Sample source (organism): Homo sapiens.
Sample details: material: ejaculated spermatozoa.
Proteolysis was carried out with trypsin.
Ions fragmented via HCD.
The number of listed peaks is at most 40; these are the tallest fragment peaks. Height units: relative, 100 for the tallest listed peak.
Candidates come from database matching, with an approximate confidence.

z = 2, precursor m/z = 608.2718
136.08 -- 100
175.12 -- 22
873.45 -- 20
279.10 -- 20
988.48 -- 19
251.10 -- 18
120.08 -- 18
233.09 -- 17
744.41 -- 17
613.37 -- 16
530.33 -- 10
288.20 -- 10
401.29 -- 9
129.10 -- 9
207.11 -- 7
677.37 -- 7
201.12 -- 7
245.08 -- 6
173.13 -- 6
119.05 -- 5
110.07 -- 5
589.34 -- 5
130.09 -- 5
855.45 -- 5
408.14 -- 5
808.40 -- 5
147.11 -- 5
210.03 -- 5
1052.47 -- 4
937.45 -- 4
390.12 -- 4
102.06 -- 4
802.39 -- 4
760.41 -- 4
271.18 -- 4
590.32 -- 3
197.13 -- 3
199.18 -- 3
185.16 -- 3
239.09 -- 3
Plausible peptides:
1. YDEMM[+15.9949]ELLR | 0.98
PTMs: oxidation on M5 | Theoretical neutral mass: 1214.5311 Da | Precursor mass error: -1.7 ppm | Explained intensity: 70% | Cleavages seen: 8 of 8 | Source protein: Dynein axonemal heavy chain 17 (DNAH17, Q9UFH2) | Measured neutral mass: 1214.529 Da | Order not fixed by the main ion series: none
Identified fragments: Imm-E = 102.06 | Imm-Y = 136.08 | y1 = 175.12 | int DE = 245.08 | a2 = 251.10 | y2-NH3 = 271.18 | b2 = 279.10 | y2 = 288.20 | y3 = 401.29 | b3 = 408.14 | y4 = 530.33 | y5-CH4SO = 613.37 | y5 = 677.37 | y6-CH4SO = 744.41 | y6 = 808.40 | y7-CH4SO = 873.45 | y7 = 937.45 | y8-CH4SO = 988.48 | y8 = 1052.47